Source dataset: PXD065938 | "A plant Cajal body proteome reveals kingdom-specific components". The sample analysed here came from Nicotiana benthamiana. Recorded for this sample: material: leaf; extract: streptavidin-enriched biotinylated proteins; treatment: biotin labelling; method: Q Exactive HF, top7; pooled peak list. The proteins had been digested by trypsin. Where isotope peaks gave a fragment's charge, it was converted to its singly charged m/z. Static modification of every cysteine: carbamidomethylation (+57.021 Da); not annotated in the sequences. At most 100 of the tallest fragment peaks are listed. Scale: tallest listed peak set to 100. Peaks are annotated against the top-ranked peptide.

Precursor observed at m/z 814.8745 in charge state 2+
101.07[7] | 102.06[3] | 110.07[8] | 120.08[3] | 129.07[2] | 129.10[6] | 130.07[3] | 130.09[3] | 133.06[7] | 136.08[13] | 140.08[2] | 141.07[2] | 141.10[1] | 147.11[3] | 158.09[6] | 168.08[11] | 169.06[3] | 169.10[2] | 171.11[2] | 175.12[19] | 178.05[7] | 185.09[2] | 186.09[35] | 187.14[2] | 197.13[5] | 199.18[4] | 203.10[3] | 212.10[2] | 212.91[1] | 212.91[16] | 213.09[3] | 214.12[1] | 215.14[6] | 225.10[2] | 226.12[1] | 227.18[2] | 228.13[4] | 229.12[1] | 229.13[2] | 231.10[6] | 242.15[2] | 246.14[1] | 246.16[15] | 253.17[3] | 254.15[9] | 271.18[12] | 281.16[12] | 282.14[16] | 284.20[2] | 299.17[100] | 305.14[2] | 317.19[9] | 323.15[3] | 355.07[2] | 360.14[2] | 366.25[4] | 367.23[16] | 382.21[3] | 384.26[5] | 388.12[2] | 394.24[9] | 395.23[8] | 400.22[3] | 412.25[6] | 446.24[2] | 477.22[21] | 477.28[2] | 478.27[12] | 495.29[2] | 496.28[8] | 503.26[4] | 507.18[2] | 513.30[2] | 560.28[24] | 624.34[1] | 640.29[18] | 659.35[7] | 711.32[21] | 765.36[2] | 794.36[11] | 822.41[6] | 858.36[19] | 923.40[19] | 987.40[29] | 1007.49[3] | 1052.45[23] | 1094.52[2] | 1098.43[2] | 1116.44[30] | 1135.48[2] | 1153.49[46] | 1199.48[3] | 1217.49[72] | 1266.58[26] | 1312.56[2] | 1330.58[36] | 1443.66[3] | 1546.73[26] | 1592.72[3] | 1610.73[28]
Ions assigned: a1 101.07, E immonium 102.06, Y immonium 136.08, a2 158.09, b2-18 168.08, b2-17 169.06, internal-GI 171.11, y1 175.12, b2 186.09, internal-IT-28 187.14, internal-IT-18 197.13, internal-II-28 199.18, internal-TE-28 203.10, internal-TE-18 213.09, internal-IT 215.14, internal-II 227.18, y2-17 229.13, internal-TE 231.10, y2 246.16, a3 271.18, b3-18 281.16, b3-17 282.14, internal-GII 284.20, b3 299.17, y3 317.19, internal-TEE 360.14, a4 384.26, b4-18 394.24, b4-17 395.23, b4 412.25, y4 477.22, b5-18 495.29, b5-17 496.28, internal-TEEM[+15.9949] 507.18, b5 513.30, b6-18 624.34, y5 640.29, y6 711.32, y7-64 794.36, y7 858.36, y8-64 923.40, y8 987.40, y9-64 1052.45, y9-18 1098.43, y9 1116.44, y10-64 1153.49, y10-18 1199.48, y10 1217.49, y11-64 1266.58, b11 1312.56, y11 1330.58, y12 1443.66
Ranking:
* QGIITEEM[+15.9949]AYCAAR: near certain
PTMs: oxidation on M8
Chemical formula: C67H109N19O24S2
Monoisotopic mass: 1627.7334 Da
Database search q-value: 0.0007
Precursor neutral mass: 1627.734 Da